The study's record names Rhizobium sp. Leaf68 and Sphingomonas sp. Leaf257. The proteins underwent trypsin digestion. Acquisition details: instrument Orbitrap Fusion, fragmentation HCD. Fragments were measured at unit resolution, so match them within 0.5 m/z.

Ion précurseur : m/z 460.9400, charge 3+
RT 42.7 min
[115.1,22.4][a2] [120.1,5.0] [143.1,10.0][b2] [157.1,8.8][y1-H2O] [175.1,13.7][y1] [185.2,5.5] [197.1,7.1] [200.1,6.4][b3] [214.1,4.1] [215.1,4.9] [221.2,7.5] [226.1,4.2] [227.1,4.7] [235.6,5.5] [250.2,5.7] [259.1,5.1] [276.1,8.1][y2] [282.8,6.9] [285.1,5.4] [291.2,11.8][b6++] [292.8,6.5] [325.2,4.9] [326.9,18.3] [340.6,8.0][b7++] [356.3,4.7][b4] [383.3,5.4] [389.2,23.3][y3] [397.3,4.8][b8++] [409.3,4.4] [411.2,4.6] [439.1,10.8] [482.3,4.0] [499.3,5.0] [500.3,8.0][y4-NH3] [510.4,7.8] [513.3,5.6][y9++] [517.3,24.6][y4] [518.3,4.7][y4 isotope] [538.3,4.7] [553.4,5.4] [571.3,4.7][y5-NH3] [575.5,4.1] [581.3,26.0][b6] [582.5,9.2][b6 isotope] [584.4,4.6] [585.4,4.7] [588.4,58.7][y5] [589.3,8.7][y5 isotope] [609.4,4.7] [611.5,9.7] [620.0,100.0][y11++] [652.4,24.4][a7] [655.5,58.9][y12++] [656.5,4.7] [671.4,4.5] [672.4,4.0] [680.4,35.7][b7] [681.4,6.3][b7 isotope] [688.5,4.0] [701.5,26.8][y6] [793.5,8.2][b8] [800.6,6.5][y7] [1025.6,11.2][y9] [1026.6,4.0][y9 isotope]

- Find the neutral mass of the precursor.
  From (m/z − 1.00728) × 3 we get 1379.798 Da.

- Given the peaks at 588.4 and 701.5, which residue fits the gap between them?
  The peaks are 113.1 apart, matching leucine or isoleucine (L/I) with residue mass 113.1.

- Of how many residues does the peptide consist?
  A total of 13 residues.

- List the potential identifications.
  #1 AAGRPQVLAQITR 99%

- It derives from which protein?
  Protease (NS319_10665, A0A147J2Y6, Sphingomonas sanguinis), residues 484 to 496 (not unique: other genes encoding it, 2).

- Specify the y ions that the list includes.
  y1, y2, y3, y4, y5, y6, y7, y9, y11 and y12.